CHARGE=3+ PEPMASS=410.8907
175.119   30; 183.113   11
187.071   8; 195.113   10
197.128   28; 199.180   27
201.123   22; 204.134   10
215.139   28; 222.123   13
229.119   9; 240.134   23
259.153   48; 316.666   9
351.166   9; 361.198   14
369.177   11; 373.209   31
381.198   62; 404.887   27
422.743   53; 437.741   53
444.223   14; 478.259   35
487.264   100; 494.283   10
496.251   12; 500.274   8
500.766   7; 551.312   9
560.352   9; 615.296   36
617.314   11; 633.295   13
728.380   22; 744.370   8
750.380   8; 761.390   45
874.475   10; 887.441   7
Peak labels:
- 175.119: y1+
- 201.123: int EV-CO
- 229.119: int EV
- 240.134: b2-H2O+
- 259.153: y3++
- 316.666: y4++
- 361.198: y2+
- 369.177: b3-H2O+
- 373.209: y5++
- 404.887: prec-H2O+++
- 422.743: y6++
- 478.259: y7-H2O++
- 487.264: y7++
- 500.274: y3-NH3+
- 551.312: y8++
- 615.296: y4-NH3+
- 728.380: y5-NH3+
Sequence: EKEVIDRWR
Est. probability: 99%
Theoretical neutral mass: 1229.6517 Da
Share of listed intensity explained: 54%
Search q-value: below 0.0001
Source protein: Oligoendopeptidase F (pepF, Q5LTK1)
Protein positions: 248-256
Protein's organism: Ruegeria pomeroyi
Residues the ladder does not order: none

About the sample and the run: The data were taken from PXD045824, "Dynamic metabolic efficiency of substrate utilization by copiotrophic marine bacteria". Species listed for the study: Alteromonas macleodii and Ruegeria pomeroyi DSS-3. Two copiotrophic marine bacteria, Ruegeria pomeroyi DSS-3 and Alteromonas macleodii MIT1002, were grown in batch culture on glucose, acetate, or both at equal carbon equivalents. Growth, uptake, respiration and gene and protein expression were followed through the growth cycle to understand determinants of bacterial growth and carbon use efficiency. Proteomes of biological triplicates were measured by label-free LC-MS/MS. The peptides come from proteins digested with trypsin. Acquired on Orbitrap Fusion.